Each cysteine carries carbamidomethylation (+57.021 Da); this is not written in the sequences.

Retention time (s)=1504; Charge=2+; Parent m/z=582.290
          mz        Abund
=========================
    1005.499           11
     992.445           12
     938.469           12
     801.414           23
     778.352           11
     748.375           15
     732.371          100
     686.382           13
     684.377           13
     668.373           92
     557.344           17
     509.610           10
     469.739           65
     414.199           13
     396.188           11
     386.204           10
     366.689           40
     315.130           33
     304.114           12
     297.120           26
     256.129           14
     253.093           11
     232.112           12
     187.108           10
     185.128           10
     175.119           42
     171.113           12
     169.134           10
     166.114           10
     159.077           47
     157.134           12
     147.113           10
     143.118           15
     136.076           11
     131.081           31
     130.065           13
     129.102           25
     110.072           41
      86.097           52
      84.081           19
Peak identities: y1 +R (175.119), y6 (732.371), y6(2+) (366.689), y9 +SSV (1005.499), b2 +SA (159.077), y6-CH4SO (668.373), b4-H2O (315.130), b5-H2O (414.199), a2 (131.081)
Possible identities:
1) SASSVPM[+15.9949]DVVR, probability 0.90
Modified residues: oxidation on M7; Formula: C47H82N14O18S; Theoretical neutral mass: 1162.5652 Da; Bonds covered: 3 of 10; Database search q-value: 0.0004; Source protein: Histidine kinase/HSP90-like ATPase domain-containing protein (FRAAL6416, Q0RBZ1); Residues: 2-12; Species: Frankia alni; Neutral mass: 1162.565 Da; Order not fixed by the main ion series: S1-A2, S3-V5, P6-V10

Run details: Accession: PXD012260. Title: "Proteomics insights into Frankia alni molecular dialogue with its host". Sample species: Frankia alni ACN14a. Experimental condition: strain: ACN14a. The protease used was trypsin. Instrument: Q Exactive.